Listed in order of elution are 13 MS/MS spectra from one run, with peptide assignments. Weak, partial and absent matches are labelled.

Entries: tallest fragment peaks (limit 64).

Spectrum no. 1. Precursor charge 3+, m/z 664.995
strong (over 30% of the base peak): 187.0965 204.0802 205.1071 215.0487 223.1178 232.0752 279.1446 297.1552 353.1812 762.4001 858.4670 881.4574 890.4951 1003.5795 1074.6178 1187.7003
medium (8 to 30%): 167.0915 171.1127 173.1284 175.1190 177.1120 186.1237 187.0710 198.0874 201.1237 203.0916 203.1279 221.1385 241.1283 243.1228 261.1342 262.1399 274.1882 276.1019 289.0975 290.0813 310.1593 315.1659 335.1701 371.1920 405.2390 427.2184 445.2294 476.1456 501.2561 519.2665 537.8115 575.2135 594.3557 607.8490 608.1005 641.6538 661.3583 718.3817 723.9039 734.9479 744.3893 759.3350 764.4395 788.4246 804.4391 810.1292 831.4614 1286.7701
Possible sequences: {"AC(+57.02)GEEC(+57.02)VIAIKTNTALDK": "99%"}
Calculated monoisotopic mass: 1991.9656 Da | Bond coverage: 12 of 17 | From protein: Eukaryotic translation initiation factor 5A (eEF5, Q9GU68) | Organism: Drosophila melanogaster
Peak annotations: 204.0802 (a2), 232.0752 (b2), 262.1399 (y2), 289.0975 (b3), 476.1456 (internal C(+57.02)GEE), 537.8115 (y10(2+)), 594.3557 (y11(2+)), 661.3583 (y6), 723.9039 (y13(2+)), 744.3893 (y7-H2O), 762.4001 (y7), 788.4246 (y14(2+)), 881.4574 (y16(2+)), 890.4951 (y8), 1003.5795 (y9), 1074.6178 (y10), 1187.7003 (y11), 1286.7701 (y12)

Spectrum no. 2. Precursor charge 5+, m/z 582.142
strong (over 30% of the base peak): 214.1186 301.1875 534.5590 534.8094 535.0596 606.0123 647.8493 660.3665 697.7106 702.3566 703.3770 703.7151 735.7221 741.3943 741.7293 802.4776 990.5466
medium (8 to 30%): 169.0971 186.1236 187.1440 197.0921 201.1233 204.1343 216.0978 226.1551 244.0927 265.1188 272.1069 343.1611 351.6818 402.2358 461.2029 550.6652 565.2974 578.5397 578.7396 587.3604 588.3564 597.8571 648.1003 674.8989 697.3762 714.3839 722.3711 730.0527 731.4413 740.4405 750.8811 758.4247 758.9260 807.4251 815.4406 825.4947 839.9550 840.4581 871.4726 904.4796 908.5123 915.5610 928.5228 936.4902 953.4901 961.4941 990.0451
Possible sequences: {"EVDHAINLSKPKIIFASKITIDRVAK": "60%"}
Peak annotations: 201.1233 (a2), 578.5397 (parent-H2O(5+)), 578.7396 (parent-NH3(5+)), 674.8989 (y12(2+)), 731.4413 (y13(2+)), 802.4776 (y7), 915.5610 (y8)
Probably co-isolated: VNEYGGQRLTFKLLHYTPGK (4+, m/z 581.07): 204.1343 (y2), 214.1186 (b2), 301.1875 (y3), 343.1611 (b3), 402.2358 (y4), 565.2974 (y5), 702.3566 (y6), 815.4406 (y7), 928.5228 (y8)

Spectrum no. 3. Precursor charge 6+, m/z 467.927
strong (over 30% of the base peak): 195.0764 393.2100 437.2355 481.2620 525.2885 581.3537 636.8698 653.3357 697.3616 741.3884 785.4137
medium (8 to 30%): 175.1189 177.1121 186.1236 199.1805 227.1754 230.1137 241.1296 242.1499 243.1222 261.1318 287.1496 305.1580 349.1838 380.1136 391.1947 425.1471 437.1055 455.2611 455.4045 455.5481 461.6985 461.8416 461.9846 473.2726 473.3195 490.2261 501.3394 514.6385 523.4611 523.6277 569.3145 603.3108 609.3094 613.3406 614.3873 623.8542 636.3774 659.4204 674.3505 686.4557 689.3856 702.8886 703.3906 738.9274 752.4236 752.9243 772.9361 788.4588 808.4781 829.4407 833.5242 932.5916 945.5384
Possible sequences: {"SQQSAGKEYVAIFKLHGAVESVAKVR": "60%"}
Peak annotations: 175.1189 (y1), 473.3195 (y4), 490.2261 (b9(2+)), 659.4204 (y6), 788.4588 (y7)

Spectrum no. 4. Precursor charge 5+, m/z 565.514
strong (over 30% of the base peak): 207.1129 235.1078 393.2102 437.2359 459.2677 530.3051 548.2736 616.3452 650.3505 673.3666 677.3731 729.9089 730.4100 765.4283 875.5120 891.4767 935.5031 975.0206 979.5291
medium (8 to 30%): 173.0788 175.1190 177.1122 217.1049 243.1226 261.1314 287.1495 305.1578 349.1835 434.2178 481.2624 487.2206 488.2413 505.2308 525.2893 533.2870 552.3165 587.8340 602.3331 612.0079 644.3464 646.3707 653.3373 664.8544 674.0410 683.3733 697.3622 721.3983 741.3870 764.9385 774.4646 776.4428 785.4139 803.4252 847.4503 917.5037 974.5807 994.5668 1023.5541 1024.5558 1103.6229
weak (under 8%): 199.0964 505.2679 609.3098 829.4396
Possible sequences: {"DPLKRAVVDQRLHFESGVVFANGIR": "90%"}
Calculated monoisotopic mass: 2822.5304 Da | Bond coverage: 9 of 24 | From protein: RE21095p (GstE6, Q7JZM3) | Organism: Drosophila melanogaster
Peak annotations: 175.1190 (y1), 437.2359 (b4-NH3), 459.2677 (y4), 530.3051 (y5), 602.3331 (b15(3+)), 650.3505 (b17(3+)), 677.3731 (y6), 683.3733 (b18(3+)), 764.9385 (b13(2+)), 776.4428 (y7), 875.5120 (y8), 975.0206 (b17(2+)), 994.5668 (b9), 1024.5558 (b18(2+))
Probably co-isolated: YALNGAEVTKIVMQR (3+, m/z 564.98): 235.1078 (b2), 434.2178 (y3), 533.2870 (y4), 646.3707 (y5), 774.4646 (y6), 974.5807 (y8), 1103.6229 (y9)

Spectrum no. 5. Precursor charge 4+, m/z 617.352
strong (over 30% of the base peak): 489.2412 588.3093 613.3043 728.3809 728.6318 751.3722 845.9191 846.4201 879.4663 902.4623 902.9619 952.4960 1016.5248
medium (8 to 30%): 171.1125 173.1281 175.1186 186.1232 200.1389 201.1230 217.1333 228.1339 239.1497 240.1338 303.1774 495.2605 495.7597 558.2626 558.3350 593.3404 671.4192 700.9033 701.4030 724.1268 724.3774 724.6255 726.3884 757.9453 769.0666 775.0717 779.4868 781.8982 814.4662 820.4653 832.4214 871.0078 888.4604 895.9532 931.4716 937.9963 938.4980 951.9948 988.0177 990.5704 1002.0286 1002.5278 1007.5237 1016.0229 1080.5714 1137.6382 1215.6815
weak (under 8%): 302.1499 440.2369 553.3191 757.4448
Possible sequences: {"RADGVNILNLGKTWEKLQLAAR": "90%"}
Calculated monoisotopic mass: 2465.3867 Da | Bond coverage: 9 of 21
Peak annotations: 175.1186 (y1), 558.3350 (y5), 613.3043 (b6), 671.4192 (y6), 700.9033 (y12(2+)), 701.4030 (y12(2+) iso1), 726.3884 (b7), 757.4448 (y13(2+)), 757.9453 (y13(2+) iso1), 814.4662 (y14(2+)), 871.0078 (y15(2+)), 1137.6382 (b21-H2O(2+)), 1215.6815 (y10)
Probably co-isolated: AVANRTDAC(+57.02)FIRVIGSELVQKYVGEGAR (5+, m/z 616.73): 171.1125 (b2), 303.1774 (y3), 489.2412 (y5), 588.3093 (y6), 751.3722 (y7), 879.4663 (y8), 1007.5237 (y9)

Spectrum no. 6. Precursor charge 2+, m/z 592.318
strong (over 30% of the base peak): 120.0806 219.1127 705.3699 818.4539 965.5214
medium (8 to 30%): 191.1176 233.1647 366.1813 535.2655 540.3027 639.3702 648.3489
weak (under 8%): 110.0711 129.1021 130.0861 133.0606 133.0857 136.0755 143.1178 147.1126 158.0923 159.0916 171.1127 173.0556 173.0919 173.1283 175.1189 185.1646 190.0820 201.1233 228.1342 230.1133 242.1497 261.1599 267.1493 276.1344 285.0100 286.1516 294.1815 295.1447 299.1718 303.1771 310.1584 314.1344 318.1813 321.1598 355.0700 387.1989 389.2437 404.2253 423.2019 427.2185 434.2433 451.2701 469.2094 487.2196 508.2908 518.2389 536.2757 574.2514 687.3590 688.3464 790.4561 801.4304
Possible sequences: {"AFFIGLMTQR": "99%"}
Calculated monoisotopic mass: 1182.6219 Da | Bond coverage: 8 of 9 | From protein: Small ribosomal subunit protein uS5m (mRpS5, Q8SYP9) | Organism: Drosophila melanogaster
Peak annotations: 120.0806 (Imm-F), 143.1178 (internal IG-CO), 158.0923 (y1-NH3), 171.1127 (internal IG), 175.1189 (y1), 191.1176 (a2), 219.1127 (b2), 230.1133 (internal TQ), 233.1647 (internal FI-CO), 261.1599 (internal FI), 267.1493 (internal FF-CO), 286.1516 (y2-NH3), 295.1447 (internal FF), 303.1771 (y2), 318.1813 (internal FIG), 366.1813 (b3), 387.1989 (y3-NH3), 404.2253 (y3), 518.2389 (y4-NH3), 535.2655 (y4), 648.3489 (y5), 687.3590 (y6-H2O), 688.3464 (y6-NH3), 705.3699 (y6), 801.4304 (y7-NH3), 818.4539 (y7), 965.5214 (y8)

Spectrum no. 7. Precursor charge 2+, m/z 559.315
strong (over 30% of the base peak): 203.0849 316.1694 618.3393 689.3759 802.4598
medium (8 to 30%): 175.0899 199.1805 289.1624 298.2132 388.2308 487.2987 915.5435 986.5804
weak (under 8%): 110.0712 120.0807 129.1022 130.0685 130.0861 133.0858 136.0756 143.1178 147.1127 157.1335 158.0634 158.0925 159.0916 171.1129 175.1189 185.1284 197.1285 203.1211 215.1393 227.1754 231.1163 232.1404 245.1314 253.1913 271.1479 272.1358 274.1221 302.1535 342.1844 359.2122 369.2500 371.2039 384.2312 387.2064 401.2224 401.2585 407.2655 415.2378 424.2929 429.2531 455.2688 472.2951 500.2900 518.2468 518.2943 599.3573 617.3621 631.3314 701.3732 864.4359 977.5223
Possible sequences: {"MALLAMVVGGR": "99%"}
Calculated monoisotopic mass: 1116.6148 Da | Bond coverage: 10 of 10
Peak annotations: 157.1335 (internal AL-CO), 158.0925 (y1-NH3), 175.0899 (a2), 175.1189 (y1), 185.1284 (internal AL), 199.1805 (internal LL-CO), 203.0849 (b2), 203.1211 (internal MV-CO), 227.1754 (internal LL), 231.1163 (internal MV), 232.1404 (y2), 272.1358 (y3-NH3), 289.1624 (y3), 298.2132 (internal ALL), 302.1535 (internal AMV), 316.1694 (b3), 369.2500 (internal ALLA), 371.2039 (y4-NH3), 387.2064 (internal MVVG), 388.2308 (y4), 401.2224 (internal AMVV), 401.2585 (a4), 415.2378 (internal LAMV), 429.2531 (b4), 472.2951 (a5), 487.2987 (y5), 500.2900 (b5), 618.3393 (y6), 631.3314 (b6), 689.3759 (y7), 802.4598 (y8), 915.5435 (y9), 986.5804 (y10)

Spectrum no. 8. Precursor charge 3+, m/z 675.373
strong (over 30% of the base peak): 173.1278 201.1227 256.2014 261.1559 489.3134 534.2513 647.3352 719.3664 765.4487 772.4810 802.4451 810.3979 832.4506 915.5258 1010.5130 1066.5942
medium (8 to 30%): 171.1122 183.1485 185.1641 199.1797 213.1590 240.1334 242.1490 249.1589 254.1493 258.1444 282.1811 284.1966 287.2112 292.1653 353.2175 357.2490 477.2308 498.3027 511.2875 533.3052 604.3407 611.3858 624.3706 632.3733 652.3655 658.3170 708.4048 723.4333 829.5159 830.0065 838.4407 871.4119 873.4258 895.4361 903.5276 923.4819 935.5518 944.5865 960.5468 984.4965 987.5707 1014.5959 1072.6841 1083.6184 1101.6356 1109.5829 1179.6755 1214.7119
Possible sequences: {"YKPGVVSALVSLYLGTDNK": "99%"}
Calculated monoisotopic mass: 2023.0990 Da | Bond coverage: 10 of 18 | From protein: Signal recognition particle subunit SRP72 (Srp72, Q5BHY9) | Organism: Drosophila melanogaster
Peak annotations: 240.1334 (internal VSA-H2O), 254.1493 (internal PGV), 258.1444 (internal VSA), 261.1559 (y2), 284.1966 (internal ALV), 292.1653 (b2), 353.2175 (internal PGVV), 477.2308 (y4), 511.2875 (internal PGVVSA), 534.2513 (y5), 647.3352 (y6), 802.4451 (b8), 810.3979 (y7), 915.5258 (b9), 923.4819 (y8), 1010.5130 (y9), 1014.5959 (b10), 1083.6184 (b11-H2O), 1101.6356 (b11), 1109.5829 (y10), 1214.7119 (b12)

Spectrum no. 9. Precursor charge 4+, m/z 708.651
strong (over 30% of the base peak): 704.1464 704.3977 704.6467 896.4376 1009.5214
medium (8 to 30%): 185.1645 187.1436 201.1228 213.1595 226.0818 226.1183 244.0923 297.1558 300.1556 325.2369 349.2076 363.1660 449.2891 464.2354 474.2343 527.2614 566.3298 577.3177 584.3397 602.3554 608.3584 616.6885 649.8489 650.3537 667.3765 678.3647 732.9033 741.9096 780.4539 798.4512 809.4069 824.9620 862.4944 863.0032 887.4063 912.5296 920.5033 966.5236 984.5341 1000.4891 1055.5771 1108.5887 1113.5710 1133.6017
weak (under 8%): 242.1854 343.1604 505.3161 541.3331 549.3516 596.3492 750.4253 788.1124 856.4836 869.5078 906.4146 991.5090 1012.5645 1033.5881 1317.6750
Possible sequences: {"ENVKLTLADAKDLAIKVLSMTLDTTK": "99%"}
Calculated monoisotopic mass: 2830.5725 Da | Bond coverage: 18 of 25 | From protein: Proteasome subunit alpha type-4 (Prosalpha3, P18053) | Organism: Drosophila melanogaster
Peak annotations: 185.1645 (internal VL-CO), 201.1228 (internal LS), 213.1595 (internal VL), 226.0818 (b2-H2O), 242.1854 (internal KL), 244.0923 (b2), 300.1556 (internal LAD), 343.1604 (b3), 349.2076 (y3), 464.2354 (y4), 566.3298 (b5-H2O), 577.3177 (y5), 584.3397 (b5), 608.3584 (b17(3+)), 616.6885 (y17(3+)), 649.8489 (b12(2+)), 650.3537 (b12(2+) iso1), 667.3765 (b6-H2O), 678.3647 (y6), 704.1464 (parent-H2O(4+)), 704.3977 (parent-NH3(4+)), 704.6467 (parent-NH3(4+) iso1), 732.9033 (b14-H2O(2+)), 741.9096 (b14(2+)), 780.4539 (b7-H2O), 798.4512 (b15(2+)), 809.4069 (y7), 824.9620 (y15(2+)), 862.4944 (b16(2+)), 863.0032 (b16(2+) iso1), 869.5078 (b8), 896.4376 (y8), 966.5236 (b9-H2O), 984.5341 (b9), 991.5090 (y9-H2O), 1009.5214 (y9), 1055.5771 (b10), 1108.5887 (y10)

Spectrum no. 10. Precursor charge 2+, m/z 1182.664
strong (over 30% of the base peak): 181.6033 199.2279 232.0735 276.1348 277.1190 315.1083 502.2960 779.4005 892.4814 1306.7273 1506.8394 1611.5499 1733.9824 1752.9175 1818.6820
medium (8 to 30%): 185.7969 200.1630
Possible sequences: {"LLQFEGGLSITSLIINGAFGVSK": "90%"}
Calculated monoisotopic mass: 2363.3100 Da | Bond coverage: 6 of 22 | From protein: Dolichyl-diphosphooligosaccharide--protein glycosyltransferase subunit 2 (OstDelta, Q7K110) | Organism: Drosophila melanogaster
Peak annotations: 502.2960 (b4), 779.4005 (y8), 892.4814 (y9), 1306.7273 (y13), 1506.8394 (y15), 1733.9824 (y18)

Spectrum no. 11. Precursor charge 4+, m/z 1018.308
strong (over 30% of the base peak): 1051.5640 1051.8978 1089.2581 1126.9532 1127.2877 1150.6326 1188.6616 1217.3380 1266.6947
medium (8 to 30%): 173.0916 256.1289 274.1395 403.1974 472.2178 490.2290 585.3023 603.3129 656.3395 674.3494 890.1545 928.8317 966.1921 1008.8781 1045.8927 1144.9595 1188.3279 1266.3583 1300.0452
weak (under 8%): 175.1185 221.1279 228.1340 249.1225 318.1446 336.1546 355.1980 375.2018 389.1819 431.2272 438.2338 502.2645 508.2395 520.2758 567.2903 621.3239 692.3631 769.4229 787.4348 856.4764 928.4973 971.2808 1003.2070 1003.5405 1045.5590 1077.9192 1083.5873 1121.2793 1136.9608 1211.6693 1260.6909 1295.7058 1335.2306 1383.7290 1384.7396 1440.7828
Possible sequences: {"TATFSIAILQQIDTSIREC(+57.02)QALILAPTRELATQIQR": "90%"}
Calculated monoisotopic mass: 4069.1994 Da | Bond coverage: 14 of 35
Peak annotations: 173.0916 (b2), 175.1185 (y1), 221.1279 (internal TF-CO), 249.1225 (internal TF), 256.1289 (b3-H2O), 274.1395 (b3), 318.1446 (internal TFS-H2O), 336.1546 (internal TFS), 403.1974 (b4-H2O), 490.2290 (b5-H2O), 508.2395 (b5), 603.3129 (b6-H2O), 621.3239 (b6), 674.3494 (b7-H2O), 692.3631 (b7), 787.4348 (b8-H2O), 856.4764 (y22(3+)), 890.1545 (y23(3+)), 928.4973 (y24(3+)), 928.8317 (y24(3+) iso1), 966.1921 (y25(3+)), 1008.8781 (y26(3+)), 1051.5640 (y27(3+)), 1051.8978 (y27(3+) iso1), 1089.2581 (y28(3+)), 1126.9532 (y29(3+)), 1127.2877 (y29(3+) iso1), 1150.6326 (y30(3+)), 1188.3279 (y31(3+)), 1188.6616 (y31(3+) iso1), 1217.3380 (y32(3+)), 1266.3583 (y33(3+)), 1266.6947 (y33(3+) iso1), 1295.7058 (y11-NH3), 1300.0452 (y34(3+)), 1383.7290 (y24-NH3(2+)), 1384.7396 (b13-H2O)

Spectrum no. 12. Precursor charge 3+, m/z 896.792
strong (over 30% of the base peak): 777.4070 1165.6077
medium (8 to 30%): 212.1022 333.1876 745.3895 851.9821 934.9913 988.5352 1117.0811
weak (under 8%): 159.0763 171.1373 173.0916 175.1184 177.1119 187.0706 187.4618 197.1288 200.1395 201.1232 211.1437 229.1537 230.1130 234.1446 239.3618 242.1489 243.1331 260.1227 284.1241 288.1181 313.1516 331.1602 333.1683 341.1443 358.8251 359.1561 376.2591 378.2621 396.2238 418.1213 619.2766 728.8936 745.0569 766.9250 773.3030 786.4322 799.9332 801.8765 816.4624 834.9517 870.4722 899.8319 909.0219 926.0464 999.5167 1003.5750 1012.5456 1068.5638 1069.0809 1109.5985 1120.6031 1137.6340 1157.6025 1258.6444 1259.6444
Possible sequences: {"ATGEPPC(+57.02)C(+57.02)LAVSVVFALRQALDSAR": "90%"}
Calculated monoisotopic mass: 2687.3523 Da | Bond coverage: 11 of 24
Peak annotations: 173.0916 (b2), 175.1184 (y1), 212.1022 (b3-H2O), 230.1130 (b3), 284.1241 (internal GEP), 288.1181 (internal TGE), 331.1602 (a4), 333.1876 (y3), 341.1443 (b4-H2O), 359.1561 (b4), 418.1213 (internal PC(+57.02)C(+57.02)), 766.9250 (y14(2+)), 816.4624 (y15(2+)), 851.9821 (y16(2+)), 988.5352 (y18(2+)), 1012.5456 (y9-NH3), 1068.5638 (y19(2+)), 1117.0811 (y20(2+)), 1165.6077 (y21(2+)), 1258.6444 (y23(2+))

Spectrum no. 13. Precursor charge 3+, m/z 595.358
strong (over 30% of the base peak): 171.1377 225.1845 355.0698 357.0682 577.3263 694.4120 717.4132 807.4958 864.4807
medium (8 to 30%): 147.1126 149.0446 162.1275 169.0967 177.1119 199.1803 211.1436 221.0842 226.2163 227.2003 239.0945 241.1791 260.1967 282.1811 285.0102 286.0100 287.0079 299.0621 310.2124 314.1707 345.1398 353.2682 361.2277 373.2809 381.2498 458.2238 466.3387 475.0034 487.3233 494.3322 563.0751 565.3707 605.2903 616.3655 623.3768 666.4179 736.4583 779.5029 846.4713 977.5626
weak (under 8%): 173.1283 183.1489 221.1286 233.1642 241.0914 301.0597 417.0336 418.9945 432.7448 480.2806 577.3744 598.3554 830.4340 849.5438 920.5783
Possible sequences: {"APLVLAELLFTENIIK": "99%"}
Calculated monoisotopic mass: 1783.0495 Da | Bond coverage: 14 of 15 | From protein: Eukaryotic translation initiation factor 5 (eIF5, Q9VXK6) | Organism: Drosophila melanogaster
Peak annotations: 147.1126 (y1), 169.0967 (b2), 183.1489 (internal PL-CO), 211.1436 (internal PL), 260.1967 (y2), 282.1811 (b3), 310.2124 (internal PLV), 314.1707 (internal LAE), 345.1398 (internal TEN), 373.2809 (y3), 381.2498 (b4), 432.7448 (y7(2+)), 458.2238 (internal TENI), 466.3387 (a5), 480.2806 (y8-H2O(2+)), 487.3233 (y4), 494.3322 (b5), 565.3707 (b6), 598.3554 (y5-H2O), 616.3655 (y5), 623.3768 (internal PLVLAE), 666.4179 (a7), 694.4120 (b7), 717.4132 (y6), 779.5029 (a8), 807.4958 (b8), 846.4713 (y7-H2O), 864.4807 (y7), 920.5783 (b9), 977.5626 (y8)

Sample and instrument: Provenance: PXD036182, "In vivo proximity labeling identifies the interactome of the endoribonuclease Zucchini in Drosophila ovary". Derived from Drosophila melanogaster. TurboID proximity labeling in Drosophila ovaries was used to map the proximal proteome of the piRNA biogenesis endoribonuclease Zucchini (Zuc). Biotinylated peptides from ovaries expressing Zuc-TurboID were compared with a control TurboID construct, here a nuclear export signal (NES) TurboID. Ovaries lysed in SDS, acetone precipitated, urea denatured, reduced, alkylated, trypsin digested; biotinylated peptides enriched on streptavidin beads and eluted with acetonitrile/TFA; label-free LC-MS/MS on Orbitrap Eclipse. Recorded for this sample: material: ovary; genotype: transgenic Zucchini-TurboID; treatment: bait: Zucchini-TurboID; extract: streptavidin-enriched biotinylated peptides. Enzyme used for proteolysis: trypsin. Run on Orbitrap Eclipse, fragmented with HCD.